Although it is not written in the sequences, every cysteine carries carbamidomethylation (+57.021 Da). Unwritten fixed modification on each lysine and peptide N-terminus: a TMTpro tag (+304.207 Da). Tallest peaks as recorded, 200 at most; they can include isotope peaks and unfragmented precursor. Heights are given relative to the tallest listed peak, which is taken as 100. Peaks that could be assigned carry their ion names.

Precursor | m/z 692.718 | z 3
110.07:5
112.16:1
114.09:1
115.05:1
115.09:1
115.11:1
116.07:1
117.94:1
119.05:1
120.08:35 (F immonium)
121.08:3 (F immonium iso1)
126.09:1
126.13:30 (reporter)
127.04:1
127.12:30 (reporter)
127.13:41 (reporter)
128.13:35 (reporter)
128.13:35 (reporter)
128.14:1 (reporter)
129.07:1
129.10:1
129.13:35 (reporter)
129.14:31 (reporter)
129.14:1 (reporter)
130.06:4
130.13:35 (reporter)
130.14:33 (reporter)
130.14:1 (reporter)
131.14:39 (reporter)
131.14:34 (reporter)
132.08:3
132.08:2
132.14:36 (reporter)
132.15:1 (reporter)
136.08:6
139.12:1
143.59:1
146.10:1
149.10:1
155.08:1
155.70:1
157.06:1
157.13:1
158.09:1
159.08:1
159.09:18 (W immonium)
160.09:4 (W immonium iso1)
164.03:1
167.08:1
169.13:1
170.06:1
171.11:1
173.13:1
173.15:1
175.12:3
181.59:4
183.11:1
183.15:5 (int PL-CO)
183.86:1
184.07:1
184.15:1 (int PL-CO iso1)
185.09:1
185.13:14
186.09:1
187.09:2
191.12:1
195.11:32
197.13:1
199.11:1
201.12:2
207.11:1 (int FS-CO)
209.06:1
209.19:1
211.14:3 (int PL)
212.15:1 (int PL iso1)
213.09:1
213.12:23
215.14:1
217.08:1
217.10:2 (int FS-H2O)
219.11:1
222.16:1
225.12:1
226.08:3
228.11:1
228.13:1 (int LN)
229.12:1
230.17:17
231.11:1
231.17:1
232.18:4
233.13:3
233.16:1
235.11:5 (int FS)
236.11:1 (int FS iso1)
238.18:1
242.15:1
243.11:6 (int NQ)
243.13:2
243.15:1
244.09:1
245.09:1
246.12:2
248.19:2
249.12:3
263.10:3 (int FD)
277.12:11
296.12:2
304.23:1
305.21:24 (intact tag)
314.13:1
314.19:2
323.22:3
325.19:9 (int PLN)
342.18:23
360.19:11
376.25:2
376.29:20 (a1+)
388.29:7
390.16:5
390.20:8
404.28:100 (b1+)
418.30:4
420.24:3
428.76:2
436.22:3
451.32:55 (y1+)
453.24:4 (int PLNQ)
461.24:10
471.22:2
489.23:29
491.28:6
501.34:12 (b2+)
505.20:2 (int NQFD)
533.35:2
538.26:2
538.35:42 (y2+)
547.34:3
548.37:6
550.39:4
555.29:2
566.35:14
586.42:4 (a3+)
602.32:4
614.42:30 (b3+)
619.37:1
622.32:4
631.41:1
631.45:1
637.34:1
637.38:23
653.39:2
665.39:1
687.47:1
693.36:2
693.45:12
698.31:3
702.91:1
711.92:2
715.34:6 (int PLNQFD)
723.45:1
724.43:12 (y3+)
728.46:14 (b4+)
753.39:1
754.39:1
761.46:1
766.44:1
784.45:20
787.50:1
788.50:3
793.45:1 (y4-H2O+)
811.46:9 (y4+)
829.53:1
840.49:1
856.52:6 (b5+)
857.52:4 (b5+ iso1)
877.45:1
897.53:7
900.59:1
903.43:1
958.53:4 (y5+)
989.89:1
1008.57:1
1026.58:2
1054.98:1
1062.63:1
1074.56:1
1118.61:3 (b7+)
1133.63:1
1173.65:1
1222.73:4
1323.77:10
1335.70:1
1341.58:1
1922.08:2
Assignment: VPLNQFDFSWSK
How sure: 99%
Close rivals: none found
PTMs: only the fixed ones
Calculated mass: 2075.1337 Da
Explained intensity: 64%
Cleavages seen: 10 of 11
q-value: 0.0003
From protein: ATP-dependent RNA helicase DDX18 (Ddx18, Q8K363)
Residues: 536-547
Taxon: Mus musculus
Observed mass: 2075.132 Da

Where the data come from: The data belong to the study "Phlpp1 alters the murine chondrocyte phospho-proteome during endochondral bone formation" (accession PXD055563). The biological material was derived from Mus musculus. Sample conditions: material: chondrocytes; extract: total protein (unenriched); fraction: 06. Cleavage enzyme: trypsin. The mass spectrometer used for acquisition was Orbitrap Fusion Lumos.